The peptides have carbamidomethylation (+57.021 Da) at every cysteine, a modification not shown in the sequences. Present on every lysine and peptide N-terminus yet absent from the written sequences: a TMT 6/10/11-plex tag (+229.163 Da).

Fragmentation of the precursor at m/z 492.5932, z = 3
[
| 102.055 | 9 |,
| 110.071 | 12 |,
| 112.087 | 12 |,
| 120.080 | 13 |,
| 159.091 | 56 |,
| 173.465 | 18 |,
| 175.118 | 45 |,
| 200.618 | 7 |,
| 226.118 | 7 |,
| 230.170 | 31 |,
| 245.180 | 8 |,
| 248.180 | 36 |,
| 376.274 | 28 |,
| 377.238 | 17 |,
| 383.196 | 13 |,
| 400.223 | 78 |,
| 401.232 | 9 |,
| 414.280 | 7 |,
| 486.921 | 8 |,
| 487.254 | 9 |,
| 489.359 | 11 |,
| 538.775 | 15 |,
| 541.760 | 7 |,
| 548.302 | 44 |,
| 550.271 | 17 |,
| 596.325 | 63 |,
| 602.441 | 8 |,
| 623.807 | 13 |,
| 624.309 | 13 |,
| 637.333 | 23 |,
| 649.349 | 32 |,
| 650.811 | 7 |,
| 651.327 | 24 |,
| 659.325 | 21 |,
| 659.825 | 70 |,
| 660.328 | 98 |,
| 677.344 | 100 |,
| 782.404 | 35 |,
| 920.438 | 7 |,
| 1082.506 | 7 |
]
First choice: FNGEWGRPQR
Reliability: confident
Mods: only the fixed ones
Chemical formula: C63[13C]4H99N20[15N]O17
Calculated monoisotopic mass: 1474.7632 Da
Precursor error: -3.7 ppm
Protein match: Glucoamylase (CTHT_0002240, G0RZA2)
Organism: Chaetomium thermophilum
Measured neutral mass: 1474.758 Da
Peak labels: 102.055 = imm(E); 112.087 = imm(R-NH3); 120.080 = imm(F); 159.091 = imm(W); 175.118 = y1; 200.618 = y3^2; 226.118 = internal-PQ; 230.170 = whole tag; 377.238 = b1; 486.921 = precursor-NH3^3; 487.254 = precursor-NH3^3 isotope; 538.775 = b7^2; 541.760 = y9-NH3^2; 548.302 = b3; 550.271 = y9^2; 596.325 = y5-NH3; 649.349 = a4; 651.327 = b9^2; 677.344 = b4; 782.404 = y6-NH3; 920.438 = b6; 1082.506 = y9-NH3

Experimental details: Sample from Thermochaetoides thermophila. Recorded for this sample: strain: CGMCC 3.17990; material: mycelium; medium: CCM medium; time: 3 days growth; temperature: 30, 50 and 55 °C mixed in one TMT set; fraction: 9. Protease used: trypsin. Spectra were acquired by HCD fragmentation; the instrument was Q Exactive Plus.